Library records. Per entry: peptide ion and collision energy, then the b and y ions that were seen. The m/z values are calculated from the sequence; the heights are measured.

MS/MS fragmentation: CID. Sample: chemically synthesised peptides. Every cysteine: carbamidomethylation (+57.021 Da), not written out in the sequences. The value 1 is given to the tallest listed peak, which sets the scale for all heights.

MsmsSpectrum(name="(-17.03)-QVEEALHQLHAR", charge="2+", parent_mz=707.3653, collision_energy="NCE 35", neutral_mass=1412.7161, masses=[211.1077, 246.1561, 340.1503, 381.2119, 383.2150, 437.7539, 469.1929, 473.2725, 496.2990, 537.7938, 540.2300, 584.7909, 602.3151, 620.3094, 624.3576, 653.3141, 761.4165, 790.3730, 874.5006, 918.4316, 945.5377, 1031.5156, 1074.5803, 1168.5746, 1239.6117], heights=[0.02, 0.07, 0.08, 0.12, 0.23, 0.06, 0.27, 0.14, 0.38, 0.13, 0.28, 0.02, 0.06, 0.02, 0.65, 0.05, 1.00, 0.21, 0.33, 0.28, 0.12, 0.19, 0.03, 0.10, 0.08], ion=["b2", "y2", "b3", "y6(2+)", "y3", "y7(2+)", "b4", "y8(2+)", "y4", "y9(2+)", "b5", "b10(2+)", "y10(2+)", "b11(2+)", "y5", "b6", "y6", "b7", "y7", "b8", "y8", "b9", "y9", "b10", "b11"])

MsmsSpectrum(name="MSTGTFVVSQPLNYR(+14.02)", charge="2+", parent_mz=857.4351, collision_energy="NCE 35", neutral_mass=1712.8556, masses=[352.1979, 466.2408, 478.1966, 579.3250, 625.2650, 669.3643, 676.3777, 697.8750, 724.3334, 748.3988, 791.9149, 804.4363, 823.4019, 891.4683, 910.4339, 990.5367, 1038.4924, 1089.6051, 1236.6736, 1248.6293, 1337.7212, 1362.6722, 1394.7427, 1525.7356], heights=[0.05, 0.04, 0.02, 0.02, 0.03, 0.02, 1.00, 0.02, 0.10, 0.07, 0.03, 0.59, 0.17, 0.96, 0.12, 0.76, 0.28, 0.33, 0.18, 0.04, 0.03, 0.03, 0.03, 0.03], ion=["y2", "y3", "b5", "y4", "b6", "y11(2+)", "y5", "y12(2+)", "b7", "y13(2+)", "y14(2+)", "y6", "b8", "y7", "b9", "y8", "b10", "y9", "y10", "b12", "y11", "b13", "y12", "b14"])

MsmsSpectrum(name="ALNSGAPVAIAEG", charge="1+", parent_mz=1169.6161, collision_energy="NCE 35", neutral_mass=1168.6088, masses=[514.2620, 656.3614, 710.3832, 727.3985, 781.4203, 784.4199, 871.4520, 894.5043, 965.5414, 985.4949, 1094.5841, 1098.5790], heights=[0.06, 0.76, 0.21, 0.05, 0.33, 0.05, 0.06, 1.00, 0.50, 0.10, 0.96, 0.03], ion=["b6", "y7", "b8", "y8", "b9", "y9", "y10", "b10", "b11", "y11", "b12", "y12"])

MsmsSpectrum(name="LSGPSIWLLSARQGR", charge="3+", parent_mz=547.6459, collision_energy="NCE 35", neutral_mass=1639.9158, masses=[201.1234, 232.1404, 337.6883, 394.2303, 450.7723, 543.8120, 600.3540, 643.8701, 692.3964, 705.3986, 720.9072, 764.4232], heights=[0.08, 0.02, 0.03, 0.02, 0.02, 0.01, 0.05, 0.05, 0.13, 0.03, 1.00, 0.81], ion=["b2", "y2", "y6(2+)", "y7(2+)", "y8(2+)", "y9(2+)", "y10(2+)", "y11(2+)", "y12(2+)", "b13(2+)", "y13(2+)", "y14(2+)"])

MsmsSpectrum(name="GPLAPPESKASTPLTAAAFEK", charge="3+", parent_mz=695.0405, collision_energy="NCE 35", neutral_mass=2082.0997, masses=[268.1656, 339.2027, 436.2554, 474.2635, 474.7611, 494.2609, 524.7873, 565.2980, 568.8010, 636.3351, 662.3508, 673.8694, 737.3828, 795.4303, 824.4330, 850.4669, 872.9594, 908.4780, 947.5197, 948.5149, 965.0200, 969.0044, 1136.5946], heights=[0.02, 0.12, 0.02, 0.10, 0.04, 0.02, 0.02, 0.01, 0.05, 0.02, 0.02, 0.02, 0.04, 0.21, 0.02, 0.01, 1.00, 0.13, 0.12, 0.06, 0.04, 0.01, 0.05], ion=["b3", "b4", "b5", "y9(2+)", "b10(2+)", "y4", "y10(2+)", "y5", "b12(2+)", "y6", "b7", "b14(2+)", "y7", "b17(2+)", "y16(2+)", "y8", "y17(2+)", "y18(2+)", "y9", "b10", "y19(2+)", "b20(2+)", "b12"])

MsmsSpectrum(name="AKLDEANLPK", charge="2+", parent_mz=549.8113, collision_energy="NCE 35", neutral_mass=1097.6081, masses=[200.1394, 244.1656, 313.2234, 314.6687, 357.2496, 428.2504, 450.2453, 471.2926, 476.7585, 514.2928, 542.3297, 557.2930, 628.3301, 671.3723, 742.3730, 786.3992, 855.4570, 899.4833, 952.5098], heights=[0.15, 0.15, 0.09, 0.01, 0.05, 0.09, 0.01, 0.06, 0.02, 0.29, 0.07, 0.03, 0.04, 0.21, 0.08, 0.47, 0.22, 1.00, 0.02], ion=["b2", "y2", "b3", "b6(2+)", "y3", "b4", "y8(2+)", "y4", "b9(2+)", "y9(2+)", "y5", "b5", "b6", "y6", "b7", "y7", "b8", "y8", "b9"])

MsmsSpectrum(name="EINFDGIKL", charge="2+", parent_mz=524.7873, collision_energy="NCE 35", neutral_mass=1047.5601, masses=[243.1339, 260.1969, 357.1768, 373.2809, 403.7240, 430.3024, 459.2400, 460.2660, 504.2453, 545.3293, 619.2722, 676.2937, 692.3978, 789.3777, 806.4407, 917.4727], heights=[0.13, 1.00, 0.02, 0.03, 0.20, 0.23, 0.17, 0.02, 0.03, 0.36, 0.01, 0.01, 0.19, 0.19, 0.33, 0.09], ion=["b2", "y2", "b3", "y3", "y7(2+)", "y4", "b8(2+)", "y8(2+)", "b4", "y5", "b5", "b6", "y6", "b7", "y7", "b8"])

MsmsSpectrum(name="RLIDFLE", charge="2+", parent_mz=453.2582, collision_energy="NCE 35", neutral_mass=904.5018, masses=[148.0604, 261.1445, 379.7316, 383.2765, 408.2129, 498.3035, 523.2399, 645.3719, 758.4559], heights=[0.27, 0.08, 0.20, 0.03, 0.02, 0.03, 0.03, 0.18, 1.00], ion=["y1", "y2", "b6(2+)", "b3", "y3", "b4", "y4", "b5", "b6"])

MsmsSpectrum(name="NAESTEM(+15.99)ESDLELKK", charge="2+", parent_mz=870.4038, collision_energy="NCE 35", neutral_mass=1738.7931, masses=[275.2078, 315.1299, 388.2918, 402.1619, 503.2096, 517.3344, 554.7814, 619.3027, 630.4185, 632.2522, 669.8265, 713.3425, 745.4454, 777.8638, 779.2876, 797.3511, 813.3824, 832.4775, 908.3302, 961.5201, 995.3622, 1108.5554, 1110.3892, 1223.4733, 1237.5980, 1338.6458, 1352.5159, 1425.6777, 1465.5999, 1554.7203, 1593.6948], heights=[0.08, 0.15, 0.32, 0.05, 0.02, 0.23, 0.03, 0.05, 0.80, 0.09, 0.14, 0.91, 0.45, 1.00, 0.11, 0.05, 0.35, 0.64, 0.09, 0.39, 0.08, 0.62, 0.39, 0.09, 0.44, 0.38, 0.24, 0.62, 0.20, 0.11, 0.09], ion=["y2", "b3", "y3", "b4", "b5", "y4", "y9(2+)", "y10(2+)", "y5", "b6", "y11(2+)", "y12(2+)", "y6", "y13(2+)", "b7", "b14(2+)", "y14(2+)", "y7", "b8", "y8", "b9", "y9", "b10", "b11", "y10", "y11", "b12", "y12", "b13", "y13", "b14"])

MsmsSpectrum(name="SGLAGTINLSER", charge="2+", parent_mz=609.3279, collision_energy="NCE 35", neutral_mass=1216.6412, masses=[258.1448, 304.1616, 329.1819, 386.2034, 391.1936, 480.7591, 487.2511, 504.2776, 537.3011, 565.8118, 600.3351, 618.3206, 714.3781, 731.4046, 827.4622, 832.4523, 889.4738, 914.4942, 960.5109, 1043.5367], heights=[0.12, 0.04, 0.11, 0.03, 0.14, 0.07, 0.05, 0.05, 0.08, 0.01, 1.00, 0.25, 0.02, 0.22, 0.07, 0.15, 0.48, 0.03, 0.21, 0.01], ion=["b3", "y2", "b4", "b5", "y3", "y9(2+)", "b6", "y4", "y10(2+)", "y11(2+)", "b7", "y5", "b8", "y6", "b9", "y7", "y8", "b10", "y9", "b11"])